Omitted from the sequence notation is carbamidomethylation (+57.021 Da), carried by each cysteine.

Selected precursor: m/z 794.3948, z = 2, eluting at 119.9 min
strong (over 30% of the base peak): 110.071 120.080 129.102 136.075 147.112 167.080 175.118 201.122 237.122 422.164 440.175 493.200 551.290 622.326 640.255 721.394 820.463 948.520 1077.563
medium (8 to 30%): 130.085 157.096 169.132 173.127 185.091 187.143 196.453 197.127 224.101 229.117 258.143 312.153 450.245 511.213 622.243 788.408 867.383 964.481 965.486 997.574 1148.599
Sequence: [Gln->pyro-Glu]-QSGPSAEQVVATFQR (99%)
Modifications: cyclisation to pyroglutamate on the N-terminus
Elemental formula: C68H106N20O24
Mass error: +3.9 ppm
Backbone bonds with an ion: 9 of 14
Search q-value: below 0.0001
Protein: Prefoldin subunit 2 (PFDN2, A0A671VI89)
Taxon: Sparus aurata
Stretches of unproven order: Q1-S5, F13-Q14
Labelled peaks: imm. F 120.080 | int(PS-CO) 157.096 | int(PS-H2O) 167.080 | y1 175.118 | int(PS) 185.091 | b5-H2O 422.164 | b5 440.175 | y3 450.245 | b6-H2O 493.200 | b6 511.213 | y4 551.290 | b7-H2O 622.243 | y5 622.326 | b7 640.255 | y6 721.394 | y7 820.463 | b9 867.383 | y8 948.520 | y9 1077.563 | y10 1148.599

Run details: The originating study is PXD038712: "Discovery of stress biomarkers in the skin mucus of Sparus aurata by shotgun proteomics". The sample was taken from Sparus aurata. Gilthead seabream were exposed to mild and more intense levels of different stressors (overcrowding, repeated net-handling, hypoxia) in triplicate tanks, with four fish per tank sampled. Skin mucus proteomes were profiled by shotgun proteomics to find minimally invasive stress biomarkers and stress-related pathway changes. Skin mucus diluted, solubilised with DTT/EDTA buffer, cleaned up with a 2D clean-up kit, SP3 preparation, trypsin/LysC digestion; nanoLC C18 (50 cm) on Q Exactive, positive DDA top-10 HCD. Recorded for this sample: material: skin mucus; treatment: repeated net-handling. Digestion: trypsin. The mass spectrometer was Q Exactive.